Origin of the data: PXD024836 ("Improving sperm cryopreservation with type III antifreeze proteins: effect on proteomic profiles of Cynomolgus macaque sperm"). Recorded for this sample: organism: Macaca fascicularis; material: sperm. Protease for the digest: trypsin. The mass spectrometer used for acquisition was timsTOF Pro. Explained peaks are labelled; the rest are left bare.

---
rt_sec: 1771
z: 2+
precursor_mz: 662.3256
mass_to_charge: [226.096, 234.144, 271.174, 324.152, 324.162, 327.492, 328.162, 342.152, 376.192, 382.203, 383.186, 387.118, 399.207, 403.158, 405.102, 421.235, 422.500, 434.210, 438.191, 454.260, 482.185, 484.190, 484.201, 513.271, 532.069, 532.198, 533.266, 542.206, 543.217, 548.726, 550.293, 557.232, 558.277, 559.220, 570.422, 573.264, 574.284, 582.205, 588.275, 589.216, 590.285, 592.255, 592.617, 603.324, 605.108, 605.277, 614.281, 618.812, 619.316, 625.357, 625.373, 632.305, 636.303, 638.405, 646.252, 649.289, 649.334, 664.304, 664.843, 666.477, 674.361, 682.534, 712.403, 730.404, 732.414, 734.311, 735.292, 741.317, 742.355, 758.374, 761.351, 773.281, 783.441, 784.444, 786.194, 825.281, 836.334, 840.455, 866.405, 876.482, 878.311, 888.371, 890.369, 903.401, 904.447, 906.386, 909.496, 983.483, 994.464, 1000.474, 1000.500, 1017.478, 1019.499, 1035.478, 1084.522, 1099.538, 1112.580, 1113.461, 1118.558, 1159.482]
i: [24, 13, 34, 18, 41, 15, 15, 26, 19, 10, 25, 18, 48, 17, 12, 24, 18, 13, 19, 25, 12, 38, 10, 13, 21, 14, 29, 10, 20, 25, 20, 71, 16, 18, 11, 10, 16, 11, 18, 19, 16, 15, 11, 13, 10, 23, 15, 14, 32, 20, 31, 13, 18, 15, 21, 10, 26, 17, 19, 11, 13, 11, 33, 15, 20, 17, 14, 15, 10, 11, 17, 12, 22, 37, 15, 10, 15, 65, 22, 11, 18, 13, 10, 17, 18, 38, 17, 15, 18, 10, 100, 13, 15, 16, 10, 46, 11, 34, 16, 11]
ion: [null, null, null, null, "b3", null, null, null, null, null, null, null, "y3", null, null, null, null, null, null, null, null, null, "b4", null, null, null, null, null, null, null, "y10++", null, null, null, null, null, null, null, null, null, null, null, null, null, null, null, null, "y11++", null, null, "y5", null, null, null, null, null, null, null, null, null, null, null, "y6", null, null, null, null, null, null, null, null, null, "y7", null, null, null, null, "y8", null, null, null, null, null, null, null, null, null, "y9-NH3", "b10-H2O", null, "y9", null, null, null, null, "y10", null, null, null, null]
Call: SHVC(+57.02)GASLLSHR (99%)
Molecular formula: C54H90N20O17S
Intensity explained: 23%
Neutral mass: 1322.637 Da